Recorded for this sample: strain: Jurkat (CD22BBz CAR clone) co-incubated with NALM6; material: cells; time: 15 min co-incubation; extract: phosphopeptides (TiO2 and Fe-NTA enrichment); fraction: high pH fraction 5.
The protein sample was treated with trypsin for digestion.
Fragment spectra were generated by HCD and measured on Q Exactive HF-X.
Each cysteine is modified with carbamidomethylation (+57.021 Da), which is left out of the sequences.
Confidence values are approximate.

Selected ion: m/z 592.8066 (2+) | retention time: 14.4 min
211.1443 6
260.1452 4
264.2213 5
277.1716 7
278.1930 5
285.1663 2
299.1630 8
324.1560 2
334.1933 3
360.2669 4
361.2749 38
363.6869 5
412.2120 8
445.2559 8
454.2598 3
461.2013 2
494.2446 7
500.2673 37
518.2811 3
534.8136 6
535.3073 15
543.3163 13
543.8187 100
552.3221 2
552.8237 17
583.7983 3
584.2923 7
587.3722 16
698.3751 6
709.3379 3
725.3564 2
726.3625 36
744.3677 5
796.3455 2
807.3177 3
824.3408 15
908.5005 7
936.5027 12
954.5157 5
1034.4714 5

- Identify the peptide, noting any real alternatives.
  NR(+6)GPS(ph)PEPLK(+4) (confidence 99%)

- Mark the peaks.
  211.1443 internal-PL, 260.1452 b2-NH3, 264.2213 y2, 277.1716 b2, 299.1630 b6-H3PO4++, 324.1560 internal-PEP, 334.1933 b3, 361.2749 y3, 363.6869 b7-H3PO4++, 412.2120 b8-H3PO4++, 461.2013 b8++, 500.2673 b5-H3PO4, 543.8187 parent-H3PO4++, 583.7983 parent-H2O++, 584.2923 parent-NH3++, 587.3722 y5, 726.3625 b7-H3PO4, 796.3455 a7, 807.3177 b7-NH3, 824.3408 b7, 936.5027 b9-H3PO4, 1034.4714 b9

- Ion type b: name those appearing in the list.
  b2, b3, b7, b8 and b9.

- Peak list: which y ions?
  y2, y3 and y5.